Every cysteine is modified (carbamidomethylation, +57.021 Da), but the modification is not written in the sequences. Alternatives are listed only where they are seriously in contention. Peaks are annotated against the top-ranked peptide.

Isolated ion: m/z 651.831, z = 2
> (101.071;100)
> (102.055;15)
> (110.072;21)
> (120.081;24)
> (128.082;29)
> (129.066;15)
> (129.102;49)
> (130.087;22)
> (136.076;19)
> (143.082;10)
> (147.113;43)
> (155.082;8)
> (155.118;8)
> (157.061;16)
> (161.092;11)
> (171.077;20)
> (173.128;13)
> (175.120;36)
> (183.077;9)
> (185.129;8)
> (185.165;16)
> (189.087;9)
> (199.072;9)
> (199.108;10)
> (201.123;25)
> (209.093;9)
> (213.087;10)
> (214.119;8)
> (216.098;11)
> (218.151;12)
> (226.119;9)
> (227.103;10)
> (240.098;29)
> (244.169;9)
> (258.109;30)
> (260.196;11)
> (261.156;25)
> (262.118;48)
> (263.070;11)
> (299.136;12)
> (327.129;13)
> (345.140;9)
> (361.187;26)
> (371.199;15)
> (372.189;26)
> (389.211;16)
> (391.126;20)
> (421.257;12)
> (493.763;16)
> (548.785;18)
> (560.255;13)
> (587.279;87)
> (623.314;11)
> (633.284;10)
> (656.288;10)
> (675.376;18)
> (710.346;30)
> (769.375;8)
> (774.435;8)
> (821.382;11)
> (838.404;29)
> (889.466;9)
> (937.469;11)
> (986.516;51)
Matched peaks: 147.113 [y1], 218.151 [y2], 675.376 [y6], 774.435 [y7], 889.466 [y8], 986.516 [y9], 493.763 [y9++], 189.087 [b2], 129.102 [y1-H2O], 130.087 [y1-NH3], 201.123 [y2-NH3], 548.785 [y10-H2O++], 171.077 [b2-H2O], 299.136 [b3-H2O], 161.092 [a2], 327.129 [internal SQE-H2O], 345.140 [internal SQE], 656.288 [internal PDVSQE], 101.071 [immonium Q], 102.055 [immonium E]
Call: TSQPDVSQEIAK (high)
PTMs: none
Molecular formula: C54H91N15O22
Theoretical neutral mass: 1301.6463 Da
Matched intensity: 37%
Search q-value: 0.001
Protein: Kinetochore protein Nuf2 homolog (him-10, Q21952)
Position in protein: 380-391
Taxon: Caenorhabditis elegans
Precursor neutral mass: 1301.647 Da
Stretches of unproven order: T1-S2, S7-I10

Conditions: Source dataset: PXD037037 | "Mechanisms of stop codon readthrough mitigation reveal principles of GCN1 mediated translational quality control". Species in the dataset: Caenorhabditis elegans and Homo sapiens. Peptides were produced with trypsin as the protease. Instrument: Q Exactive HF, HCD.